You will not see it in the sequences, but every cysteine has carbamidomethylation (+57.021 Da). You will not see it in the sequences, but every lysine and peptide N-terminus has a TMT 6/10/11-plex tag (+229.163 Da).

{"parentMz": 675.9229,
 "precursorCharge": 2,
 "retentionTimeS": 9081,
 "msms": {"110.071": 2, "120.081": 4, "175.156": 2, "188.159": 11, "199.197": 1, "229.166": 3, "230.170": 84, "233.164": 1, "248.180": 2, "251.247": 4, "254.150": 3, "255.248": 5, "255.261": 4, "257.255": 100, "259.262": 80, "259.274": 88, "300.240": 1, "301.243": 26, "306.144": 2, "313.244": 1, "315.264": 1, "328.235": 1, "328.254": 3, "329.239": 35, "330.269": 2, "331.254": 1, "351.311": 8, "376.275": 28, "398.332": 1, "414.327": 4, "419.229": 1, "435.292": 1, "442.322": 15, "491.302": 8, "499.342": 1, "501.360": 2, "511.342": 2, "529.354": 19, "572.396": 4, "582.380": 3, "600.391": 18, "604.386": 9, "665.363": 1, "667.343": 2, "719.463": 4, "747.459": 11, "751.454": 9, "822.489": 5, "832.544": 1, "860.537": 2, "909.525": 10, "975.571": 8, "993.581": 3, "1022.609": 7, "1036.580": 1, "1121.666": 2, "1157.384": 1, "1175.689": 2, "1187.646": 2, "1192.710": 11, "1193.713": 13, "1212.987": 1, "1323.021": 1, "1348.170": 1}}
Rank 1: VLSAFLDK 99%
Calculated monoisotopic mass: 1349.8324 Da
Precursor error: -0.9 ppm
Backbone bonds with an ion: 7 of 7
Observed mass: 1349.831 Da
Stretches of unproven order: none
Peak labels: 120.081 = F immonium | 230.170 = cleaved tag | 301.243 = a1 | 306.144 = internal SAF | 329.239 = b1 | 376.275 = y1 | 414.327 = a2 | 419.229 = internal LSAF | 442.322 = b2 | 491.302 = y2 | 501.360 = a3 | 511.342 = b3-H2O | 529.354 = b3 | 572.396 = a4 | 582.380 = b4-H2O | 600.391 = b4 | 604.386 = y3 | 719.463 = a5 | 747.459 = b5 | 751.454 = y4 | 822.489 = y5 | 832.544 = a6 | 860.537 = b6 | 909.525 = y6 | 975.571 = b7 | 1022.609 = y7

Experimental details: The sample under study is from Mytilus galloprovincialis. Sample details: material: oocytes; multiplexed conditions: seawater control, DMSO 1.5 M, ethylene glycol 1.5 M, each cryoprotectant with flash freezing or monitored slow freezing; fraction: 7. The protease here was trypsin. The data come from LTQ Orbitrap Elite.